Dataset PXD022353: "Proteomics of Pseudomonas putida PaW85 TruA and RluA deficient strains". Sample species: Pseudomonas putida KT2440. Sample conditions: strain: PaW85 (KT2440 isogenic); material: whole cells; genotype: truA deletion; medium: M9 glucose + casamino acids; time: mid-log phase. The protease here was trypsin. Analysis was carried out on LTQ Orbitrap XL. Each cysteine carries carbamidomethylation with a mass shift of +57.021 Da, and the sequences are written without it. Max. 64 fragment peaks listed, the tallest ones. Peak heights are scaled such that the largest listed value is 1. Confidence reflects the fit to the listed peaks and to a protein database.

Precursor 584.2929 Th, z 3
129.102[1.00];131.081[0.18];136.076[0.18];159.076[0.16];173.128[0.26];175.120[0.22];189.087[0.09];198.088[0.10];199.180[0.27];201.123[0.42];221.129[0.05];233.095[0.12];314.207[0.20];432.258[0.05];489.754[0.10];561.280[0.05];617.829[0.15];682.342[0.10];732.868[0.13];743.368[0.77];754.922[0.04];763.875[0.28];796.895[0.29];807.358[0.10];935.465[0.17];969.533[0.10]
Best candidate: GTGATELSVKEMDVSAR, near certain, 99%
Elemental formula: C71H123N21O28S | Share of listed intensity explained: 30% | Organism: Pseudomonas putida | Neutral mass: 1749.857 Da | Order not shown by the fragments: G1-T2, G3-A4, S8-V9, E11-D13, V14-A16
Fragment matches:
a2+ 131.081
b2+ 159.076
y1+ 175.120
b3-H2O+ 198.088
y4+ 432.258
y10++ 561.280
y11++ 617.829
y12++ 682.342
y13++ 732.868
y15++ 796.895
y7+ 807.358
y8+ 935.465